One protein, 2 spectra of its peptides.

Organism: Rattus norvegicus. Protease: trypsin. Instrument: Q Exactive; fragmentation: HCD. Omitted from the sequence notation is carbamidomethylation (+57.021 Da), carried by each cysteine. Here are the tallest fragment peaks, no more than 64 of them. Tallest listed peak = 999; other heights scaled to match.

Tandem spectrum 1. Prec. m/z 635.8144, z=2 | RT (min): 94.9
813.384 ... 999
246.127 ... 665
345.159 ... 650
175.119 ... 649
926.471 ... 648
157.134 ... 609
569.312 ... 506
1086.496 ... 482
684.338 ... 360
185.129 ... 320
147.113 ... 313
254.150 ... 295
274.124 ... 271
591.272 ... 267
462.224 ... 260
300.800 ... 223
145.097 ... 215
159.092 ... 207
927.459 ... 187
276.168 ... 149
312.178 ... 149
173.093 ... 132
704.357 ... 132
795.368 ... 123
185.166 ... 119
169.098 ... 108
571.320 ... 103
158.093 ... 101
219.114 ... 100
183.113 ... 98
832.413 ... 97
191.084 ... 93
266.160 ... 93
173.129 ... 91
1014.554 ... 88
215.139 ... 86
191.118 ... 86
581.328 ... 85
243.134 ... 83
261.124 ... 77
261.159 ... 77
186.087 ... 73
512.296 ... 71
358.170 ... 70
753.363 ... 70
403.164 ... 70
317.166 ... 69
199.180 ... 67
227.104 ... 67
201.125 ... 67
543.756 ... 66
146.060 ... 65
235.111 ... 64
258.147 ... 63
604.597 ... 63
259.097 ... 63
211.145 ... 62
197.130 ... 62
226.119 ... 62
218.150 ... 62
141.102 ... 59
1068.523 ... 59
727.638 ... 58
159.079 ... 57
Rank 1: ALCIEDGSIHR
Assignment confidence: 99%
What each peak is:
813.384 ... 999 y7
246.127 ... 665 LC-28 internal
345.159 ... 650 b3
175.119 ... 649 y1
926.471 ... 648 y8
157.134 ... 609 a2
569.312 ... 506 y5
1086.496 ... 482 y9
684.338 ... 360 y6
185.129 ... 320 b2
147.113 ... 313 n/a
254.150 ... 295 n/a
274.124 ... 271 LC internal
591.272 ... 267 n/a
462.224 ... 260 n/a
300.800 ... 223 n/a
145.097 ... 215 n/a
159.092 ... 207 n/a
927.459 ... 187 n/a
276.168 ... 149 n/a
312.178 ... 149 y2
173.093 ... 132 n/a
704.357 ... 132 n/a
795.368 ... 123 y7-18
185.166 ... 119 n/a
169.098 ... 108 n/a
571.320 ... 103 n/a
158.093 ... 101 y1-17
219.114 ... 100 n/a
183.113 ... 98 SI-18 internal
832.413 ... 97 n/a
191.084 ... 93 n/a
266.160 ... 93 n/a
173.129 ... 91 SI-28 internal
1014.554 ... 88 n/a
215.139 ... 86 IE-28 internal
191.118 ... 86 n/a
581.328 ... 85 n/a
243.134 ... 83 IE internal
261.124 ... 77 n/a
261.159 ... 77 n/a
186.087 ... 73 n/a
512.296 ... 71 y4
358.170 ... 70 n/a
753.363 ... 70 n/a
403.164 ... 70 CIE internal
317.166 ... 69 a3
199.180 ... 67 n/a
227.104 ... 67 n/a
201.125 ... 67 SI internal
543.756 ... 66 y9(2+)
146.060 ... 65 n/a
235.111 ... 64 n/a
258.147 ... 63 GSI internal
604.597 ... 63 n/a
259.097 ... 63 n/a
211.145 ... 62 n/a
197.130 ... 62 n/a
226.119 ... 62 n/a
218.150 ... 62 n/a
141.102 ... 59 n/a
1068.523 ... 59 n/a
727.638 ... 58 n/a
159.079 ... 57 n/a

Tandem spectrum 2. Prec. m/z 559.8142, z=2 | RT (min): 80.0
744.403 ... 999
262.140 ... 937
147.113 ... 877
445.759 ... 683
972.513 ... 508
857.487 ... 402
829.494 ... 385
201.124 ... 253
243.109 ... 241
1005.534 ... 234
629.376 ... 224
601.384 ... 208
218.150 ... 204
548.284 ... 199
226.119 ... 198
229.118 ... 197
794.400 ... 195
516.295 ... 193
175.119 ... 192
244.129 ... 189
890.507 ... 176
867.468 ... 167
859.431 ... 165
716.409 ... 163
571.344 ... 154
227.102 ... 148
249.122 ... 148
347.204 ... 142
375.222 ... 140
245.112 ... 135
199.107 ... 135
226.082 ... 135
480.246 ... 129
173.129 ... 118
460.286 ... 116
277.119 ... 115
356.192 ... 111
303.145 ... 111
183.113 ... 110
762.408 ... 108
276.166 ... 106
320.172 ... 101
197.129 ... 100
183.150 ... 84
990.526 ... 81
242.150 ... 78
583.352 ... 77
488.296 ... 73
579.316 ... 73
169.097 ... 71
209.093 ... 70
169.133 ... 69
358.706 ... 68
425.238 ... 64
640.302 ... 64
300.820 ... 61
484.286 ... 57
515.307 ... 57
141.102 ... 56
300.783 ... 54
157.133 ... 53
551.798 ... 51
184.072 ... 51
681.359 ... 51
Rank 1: LDYRPVIDK
Assignment confidence: 99%
What each peak is:
744.403 ... 999 b6
262.140 ... 937 y2
147.113 ... 877 y1
445.759 ... 683 y7(2+)
972.513 ... 508 b8
857.487 ... 402 b7
829.494 ... 385 a7
201.124 ... 253 a2
243.109 ... 241 n/a
1005.534 ... 234 y8
629.376 ... 224 n/a
601.384 ... 208 n/a
218.150 ... 204 n/a
548.284 ... 199 b4
226.119 ... 198 n/a
229.118 ... 197 b2
794.400 ... 195 n/a
516.295 ... 193 YRPV internal
175.119 ... 192 n/a
244.129 ... 189 y2-18
890.507 ... 176 y7
867.468 ... 167 n/a
859.431 ... 165 n/a
716.409 ... 163 a6
571.344 ... 154 y5
227.102 ... 148 n/a
249.122 ... 148 n/a
347.204 ... 142 n/a
375.222 ... 140 y3
245.112 ... 135 y2-17
199.107 ... 135 n/a
226.082 ... 135 n/a
480.246 ... 129 n/a
173.129 ... 118 n/a
460.286 ... 116 n/a
277.119 ... 115 n/a
356.192 ... 111 n/a
303.145 ... 111 n/a
183.113 ... 110 n/a
762.408 ... 108 n/a
276.166 ... 106 n/a
320.172 ... 101 YR internal
197.129 ... 100 PV internal
183.150 ... 84 n/a
990.526 ... 81 n/a
242.150 ... 78 n/a
583.352 ... 77 n/a
488.296 ... 73 n/a
579.316 ... 73 n/a
169.097 ... 71 n/a
209.093 ... 70 n/a
169.133 ... 69 PV-28 internal
358.706 ... 68 n/a
425.238 ... 64 PVID internal
640.302 ... 64 n/a
300.820 ... 61 n/a
484.286 ... 57 n/a
515.307 ... 57 n/a
141.102 ... 56 n/a
300.783 ... 54 n/a
157.133 ... 53 n/a
551.798 ... 51 n/a
184.072 ... 51 n/a
681.359 ... 51 n/a

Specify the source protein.
Succinate dehydrogenase [ubiquinone] flavoprotein subunit, mitochondrial (Sdha, Q920L2).

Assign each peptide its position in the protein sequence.
ALCIEDGSIHR (228-238), LDYRPVIDK (631-639).

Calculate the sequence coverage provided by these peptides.
Covered residues: 20/656 (3%).